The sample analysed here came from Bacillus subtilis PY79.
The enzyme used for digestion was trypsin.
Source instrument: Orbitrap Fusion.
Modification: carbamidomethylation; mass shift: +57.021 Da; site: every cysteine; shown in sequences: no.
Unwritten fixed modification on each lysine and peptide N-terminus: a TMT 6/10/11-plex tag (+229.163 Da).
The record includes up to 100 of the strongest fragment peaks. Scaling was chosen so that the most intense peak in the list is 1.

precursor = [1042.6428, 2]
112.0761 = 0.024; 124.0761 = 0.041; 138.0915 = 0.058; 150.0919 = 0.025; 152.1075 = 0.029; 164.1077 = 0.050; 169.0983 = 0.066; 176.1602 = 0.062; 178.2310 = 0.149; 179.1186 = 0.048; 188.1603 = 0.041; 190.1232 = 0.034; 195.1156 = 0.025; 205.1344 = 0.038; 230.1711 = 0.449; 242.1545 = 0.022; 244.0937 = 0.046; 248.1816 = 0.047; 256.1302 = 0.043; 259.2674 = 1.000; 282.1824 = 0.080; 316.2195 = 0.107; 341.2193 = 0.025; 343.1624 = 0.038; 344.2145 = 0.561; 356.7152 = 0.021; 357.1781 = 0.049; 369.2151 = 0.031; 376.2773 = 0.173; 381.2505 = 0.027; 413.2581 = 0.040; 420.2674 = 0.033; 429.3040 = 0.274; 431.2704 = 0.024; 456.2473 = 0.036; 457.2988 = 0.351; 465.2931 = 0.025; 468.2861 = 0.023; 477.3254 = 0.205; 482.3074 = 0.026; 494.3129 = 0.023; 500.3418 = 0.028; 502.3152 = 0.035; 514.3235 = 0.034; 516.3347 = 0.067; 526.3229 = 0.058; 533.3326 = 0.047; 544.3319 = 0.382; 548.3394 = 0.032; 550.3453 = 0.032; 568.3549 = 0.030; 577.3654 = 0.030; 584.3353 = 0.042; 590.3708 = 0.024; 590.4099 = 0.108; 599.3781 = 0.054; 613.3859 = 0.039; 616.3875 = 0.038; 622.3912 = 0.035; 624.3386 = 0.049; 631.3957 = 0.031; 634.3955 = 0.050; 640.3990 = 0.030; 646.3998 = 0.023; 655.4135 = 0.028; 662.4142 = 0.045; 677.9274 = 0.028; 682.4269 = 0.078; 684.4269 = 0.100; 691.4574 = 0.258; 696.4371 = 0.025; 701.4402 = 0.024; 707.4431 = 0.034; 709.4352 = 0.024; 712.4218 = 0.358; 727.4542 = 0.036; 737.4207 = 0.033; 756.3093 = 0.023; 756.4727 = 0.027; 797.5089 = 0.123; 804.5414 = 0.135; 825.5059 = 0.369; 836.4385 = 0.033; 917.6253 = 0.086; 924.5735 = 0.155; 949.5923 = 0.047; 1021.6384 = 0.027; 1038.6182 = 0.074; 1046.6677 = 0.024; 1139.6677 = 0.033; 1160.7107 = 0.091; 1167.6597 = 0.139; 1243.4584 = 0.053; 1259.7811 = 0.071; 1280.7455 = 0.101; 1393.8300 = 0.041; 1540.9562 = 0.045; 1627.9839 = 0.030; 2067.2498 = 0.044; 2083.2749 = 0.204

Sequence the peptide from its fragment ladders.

The precursor at m/z 1042.6428 with charge 2+ has a neutral mass of 2083.271 Da.

With water plus a proton (19.018) as the starting point, the y ladder from the C-terminus reads:
y1 376.2773: +357.2595 = K(+229.16)
y2 477.3254: +101.0481 = T
y3 590.4099: +113.0845 = L/I
y4 691.4574: +101.0475 = T
y5 804.5414: +113.0840 = L/I
y6 917.6253: +113.0839 = L/I
y7 1046.6677: +129.0424 = E
y8 1160.7107: +114.0430 = N
y9 1259.7811: +99.0704 = V
y 1540.9562: +281.1751 = residues not identified by this step
y 1627.9839: +87.0277 = S
Last y ion to MH+: 456.29 = a gap, perhaps A + R, or L/I + N, or Q + V, after taking off the terminal +229.16

b series, N-terminal residue first, counted from a proton (1.007):
b1 344.2145: +343.2072 = N with the terminal +229.16
b2 457.2988: +113.0843 = L/I
b3 544.3319: +87.0331 = S
b5 712.4218: +168.0899 = a gap, perhaps A + P
b6 825.5059: +113.0841 = L/I
b7 924.5735: +99.0676 = V
b8 1038.6182: +114.0447 = N
b9 1167.6597: +129.0415 = E
b10 1280.7455: +113.0858 = L/I
b11 1393.8300: +113.0845 = L/I

Together the steps give NLS(168.0899 Da)LVNELLTLTK, with each open stretch written as its mass. I and L are not distinguished.

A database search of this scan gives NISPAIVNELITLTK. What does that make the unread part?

168.0899: PA, 168.090 by calculation
Its calculated mass is 2083.266 Da, and the precursor gives 2083.271.

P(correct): 99%
Interpreted peaks: 376.28 y1; 477.33 y2; 590.41 y3; 691.46 y4; 804.54 y5; 917.63 y6; 1046.67 y7; 1160.71 y8; 1259.78 y9; 1540.96 y12; 1627.98 y13; 344.21 b1; 457.30 b2; 544.33 b3; 712.42 b5; 825.51 b6; 924.57 b7; 1038.62 b8; 1167.66 b9; 1280.75 b10; 1393.83 b11; 677.93 y10-H2O 2+; 526.32 b3-H2O; 316.22 a1; 429.30 a2; 516.33 a3; 684.43 a5; 797.51 a6; 1139.67 a9; 169.10 int(PA); 244.09 int(NE); 256.13 int(SPA); 282.18 int(PAI); 343.16 int(VNE); 357.18 int(NEL); 369.22 int(ISPA); 381.25 int(PAIV); 456.25 int(IVNE); 624.34 int(PAIVNE); 230.17 cleaved tag